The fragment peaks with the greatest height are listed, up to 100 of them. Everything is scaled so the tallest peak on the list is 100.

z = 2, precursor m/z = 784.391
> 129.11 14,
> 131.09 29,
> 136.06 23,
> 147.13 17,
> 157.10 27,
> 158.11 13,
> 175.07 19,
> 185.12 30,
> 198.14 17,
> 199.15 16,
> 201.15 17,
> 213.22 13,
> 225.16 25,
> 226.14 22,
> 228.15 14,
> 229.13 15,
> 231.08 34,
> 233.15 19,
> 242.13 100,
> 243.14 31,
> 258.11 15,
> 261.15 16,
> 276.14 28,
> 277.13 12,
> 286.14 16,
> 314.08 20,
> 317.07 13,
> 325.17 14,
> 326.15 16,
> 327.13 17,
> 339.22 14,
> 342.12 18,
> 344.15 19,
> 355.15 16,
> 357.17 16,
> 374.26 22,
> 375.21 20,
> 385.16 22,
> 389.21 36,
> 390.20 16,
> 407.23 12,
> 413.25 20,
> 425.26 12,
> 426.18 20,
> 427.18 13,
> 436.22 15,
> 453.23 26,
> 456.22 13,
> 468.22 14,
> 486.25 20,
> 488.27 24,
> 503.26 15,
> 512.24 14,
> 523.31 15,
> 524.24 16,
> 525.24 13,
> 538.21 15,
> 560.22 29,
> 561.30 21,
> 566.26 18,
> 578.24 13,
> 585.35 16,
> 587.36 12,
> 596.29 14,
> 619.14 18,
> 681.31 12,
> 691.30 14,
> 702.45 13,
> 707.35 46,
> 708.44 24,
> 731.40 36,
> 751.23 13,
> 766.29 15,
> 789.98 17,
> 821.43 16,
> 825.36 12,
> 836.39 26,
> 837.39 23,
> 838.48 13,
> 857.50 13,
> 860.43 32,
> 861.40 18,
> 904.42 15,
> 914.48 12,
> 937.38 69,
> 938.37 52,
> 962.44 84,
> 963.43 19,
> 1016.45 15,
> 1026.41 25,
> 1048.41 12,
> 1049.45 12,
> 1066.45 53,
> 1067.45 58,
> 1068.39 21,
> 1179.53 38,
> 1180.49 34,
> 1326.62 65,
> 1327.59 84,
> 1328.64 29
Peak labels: 175.07 y1 +R, 374.26 y3 +AQ, 503.26 y4 +E, 560.22 y5 +G, 707.35 y6 +F, 836.39 y7 +E, 937.38 y8 +T, 1066.45 y9 +E, 1179.53 y10 +L, 1326.62 y11 +F, 242.13 b2 +IQ, 389.21 b3 +F, 157.10 y1-H2O, 286.14 y2-NH3, 357.17 y3-NH3, 486.25 y4-NH3, 1049.45 y9-NH3, 225.16 b2-NH3, 1048.41 y9-H2O or b9-NH3, 708.44 y6 M+1, 938.37 y8 M+1, 1180.49 y10 M+1
Putative IDs: {"IQFLETEFGEAQR": 0.99}
PTMs: none | Calculated mass: 1566.7678 Da | Matched intensity: 33% | Backbone bonds with an ion: 10 of 12 | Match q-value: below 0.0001 | Protein: Glycosyl transferase, group 1 (Tery_1360, Q116A2) | Measured neutral mass: 1566.767 Da

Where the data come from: In terms of species, the sample is from Trichodesmium erythraeum IMS101. The sample: strain: IMS101. Proteins were digested with trypsin. MS used: Orbitrap Fusion. Low-resolution MS/MS; allow 0.5 m/z on fragment masses.